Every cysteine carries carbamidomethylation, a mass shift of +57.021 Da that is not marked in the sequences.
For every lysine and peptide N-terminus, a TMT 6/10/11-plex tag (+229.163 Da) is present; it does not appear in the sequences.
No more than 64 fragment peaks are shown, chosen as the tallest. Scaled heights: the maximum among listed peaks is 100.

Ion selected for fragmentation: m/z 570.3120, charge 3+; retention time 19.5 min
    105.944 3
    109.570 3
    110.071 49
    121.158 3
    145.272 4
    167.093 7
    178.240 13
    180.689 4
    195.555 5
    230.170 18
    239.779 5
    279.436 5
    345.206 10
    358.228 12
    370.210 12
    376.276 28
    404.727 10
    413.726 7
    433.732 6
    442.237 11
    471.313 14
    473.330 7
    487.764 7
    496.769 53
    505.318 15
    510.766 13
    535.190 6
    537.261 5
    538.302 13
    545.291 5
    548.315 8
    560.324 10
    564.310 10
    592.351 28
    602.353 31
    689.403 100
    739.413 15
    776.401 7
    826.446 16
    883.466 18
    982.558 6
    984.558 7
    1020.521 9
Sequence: QLMHSGHPSEK
Est. probability: 99%
Also possible: none close
Formula: C68[13C]8H123N19[15N]2O21S; Error: +0.6 ppm; Bonds covered: 10 of 10; From protein: Spectrin beta chain (SPTBN1, A0ABI7VQT8); Neutral mass: 1707.914 Da
Assignments:
- imm. H, 110.071
- whole tag, 230.170
- y4(2+), 345.206
- b1, 358.228
- b4(2+), 370.210
- y1, 376.276
- b5(2+), 413.726
- b6(2+), 442.237
- b2, 471.313
- y2, 505.318
- b7(2+), 510.766
- y8-H2O(2+), 545.291
- parent-H2O(3+), 564.310
- y3, 592.351
- b3, 602.353
- y4, 689.403
- b4, 739.413
- b5, 826.446
- b6, 883.466
- b7, 1020.521

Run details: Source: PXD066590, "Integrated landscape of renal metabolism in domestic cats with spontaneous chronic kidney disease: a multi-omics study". The sample was taken from Felis catus. Sample details: material: kidney medulla. Enzyme used for proteolysis: trypsin. Acquired on Orbitrap Fusion Lumos.